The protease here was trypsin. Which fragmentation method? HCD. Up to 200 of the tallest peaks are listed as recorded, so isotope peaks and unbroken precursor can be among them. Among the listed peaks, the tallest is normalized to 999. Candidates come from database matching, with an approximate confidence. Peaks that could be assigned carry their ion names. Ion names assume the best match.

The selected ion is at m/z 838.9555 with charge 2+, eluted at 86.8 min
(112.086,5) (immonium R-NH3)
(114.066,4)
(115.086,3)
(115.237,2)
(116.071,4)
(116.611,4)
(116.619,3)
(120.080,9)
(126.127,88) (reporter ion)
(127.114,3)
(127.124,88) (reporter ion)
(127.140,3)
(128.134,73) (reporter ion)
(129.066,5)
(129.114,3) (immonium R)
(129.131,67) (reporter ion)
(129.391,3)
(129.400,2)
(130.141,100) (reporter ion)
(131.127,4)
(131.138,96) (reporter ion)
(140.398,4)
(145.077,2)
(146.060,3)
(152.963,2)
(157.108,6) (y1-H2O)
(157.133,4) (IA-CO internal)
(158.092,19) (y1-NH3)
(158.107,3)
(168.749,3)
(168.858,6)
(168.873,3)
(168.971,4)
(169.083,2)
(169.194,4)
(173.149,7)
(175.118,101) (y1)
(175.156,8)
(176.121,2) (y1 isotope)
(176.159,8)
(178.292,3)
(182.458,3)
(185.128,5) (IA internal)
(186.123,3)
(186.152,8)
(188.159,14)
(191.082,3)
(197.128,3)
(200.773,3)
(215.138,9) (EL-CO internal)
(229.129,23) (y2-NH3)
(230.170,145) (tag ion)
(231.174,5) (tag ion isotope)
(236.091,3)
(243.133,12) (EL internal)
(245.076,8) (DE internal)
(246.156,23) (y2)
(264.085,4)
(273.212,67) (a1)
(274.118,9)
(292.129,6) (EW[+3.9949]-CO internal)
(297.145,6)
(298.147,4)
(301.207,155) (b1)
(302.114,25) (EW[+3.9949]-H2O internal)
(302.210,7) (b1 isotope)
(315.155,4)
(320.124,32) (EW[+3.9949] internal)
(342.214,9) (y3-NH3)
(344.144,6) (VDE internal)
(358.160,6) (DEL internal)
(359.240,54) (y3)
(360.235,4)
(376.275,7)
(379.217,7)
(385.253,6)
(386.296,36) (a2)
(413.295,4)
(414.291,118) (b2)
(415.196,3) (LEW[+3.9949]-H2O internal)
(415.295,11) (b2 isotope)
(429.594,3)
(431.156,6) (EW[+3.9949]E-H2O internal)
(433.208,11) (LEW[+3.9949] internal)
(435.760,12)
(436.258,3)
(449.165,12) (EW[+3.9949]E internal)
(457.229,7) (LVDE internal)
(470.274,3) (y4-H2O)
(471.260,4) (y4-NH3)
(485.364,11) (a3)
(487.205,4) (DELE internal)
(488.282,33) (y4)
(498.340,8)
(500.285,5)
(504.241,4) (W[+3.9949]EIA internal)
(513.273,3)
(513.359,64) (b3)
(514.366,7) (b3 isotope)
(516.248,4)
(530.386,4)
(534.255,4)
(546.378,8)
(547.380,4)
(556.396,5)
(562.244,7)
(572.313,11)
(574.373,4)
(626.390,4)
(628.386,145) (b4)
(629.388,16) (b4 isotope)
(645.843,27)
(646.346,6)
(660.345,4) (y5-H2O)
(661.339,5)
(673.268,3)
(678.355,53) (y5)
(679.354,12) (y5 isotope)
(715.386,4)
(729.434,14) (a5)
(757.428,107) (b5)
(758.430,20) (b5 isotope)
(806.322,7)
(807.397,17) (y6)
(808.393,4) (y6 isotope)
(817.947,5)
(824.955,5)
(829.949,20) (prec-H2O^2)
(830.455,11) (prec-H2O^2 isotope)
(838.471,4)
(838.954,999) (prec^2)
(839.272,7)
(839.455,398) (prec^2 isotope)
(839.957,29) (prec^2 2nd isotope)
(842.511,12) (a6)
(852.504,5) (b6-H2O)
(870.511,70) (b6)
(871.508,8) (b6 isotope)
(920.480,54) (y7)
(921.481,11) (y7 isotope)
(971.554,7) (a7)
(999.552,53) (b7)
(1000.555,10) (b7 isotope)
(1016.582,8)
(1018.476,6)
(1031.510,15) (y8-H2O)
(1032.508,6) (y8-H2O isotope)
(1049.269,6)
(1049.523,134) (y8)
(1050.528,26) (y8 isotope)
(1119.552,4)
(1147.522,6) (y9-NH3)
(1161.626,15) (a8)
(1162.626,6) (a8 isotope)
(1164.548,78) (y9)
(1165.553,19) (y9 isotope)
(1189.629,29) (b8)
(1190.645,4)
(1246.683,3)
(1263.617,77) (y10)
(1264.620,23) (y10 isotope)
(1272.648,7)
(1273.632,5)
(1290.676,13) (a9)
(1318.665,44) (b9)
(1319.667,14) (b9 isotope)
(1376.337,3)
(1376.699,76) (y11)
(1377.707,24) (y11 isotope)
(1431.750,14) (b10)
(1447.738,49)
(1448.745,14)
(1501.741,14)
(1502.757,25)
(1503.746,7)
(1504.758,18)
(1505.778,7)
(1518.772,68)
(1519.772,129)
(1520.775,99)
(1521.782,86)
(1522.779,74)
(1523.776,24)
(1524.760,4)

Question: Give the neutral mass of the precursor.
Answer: Neutral mass: 1675.896 Da; formula: (m/z − 1.00728) × 2.

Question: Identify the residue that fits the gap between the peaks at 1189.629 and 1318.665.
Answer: Gap of 129.036 observed, consistent with residue mass 129.043 for glutamate (E).

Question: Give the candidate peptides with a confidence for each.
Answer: [+229.1629]-ALVDELEW[+3.9949]EIAR - 0.90

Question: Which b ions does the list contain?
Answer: b1, b2, b3, b4, b5, b6, b7, b8, b9 and b10.

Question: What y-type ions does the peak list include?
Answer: y1, y2, y3, y4, y5, y6, y7, y8, y9, y10 and y11.

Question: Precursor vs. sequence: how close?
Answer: The expected m/z is 838.9565, making the error -1.2 ppm.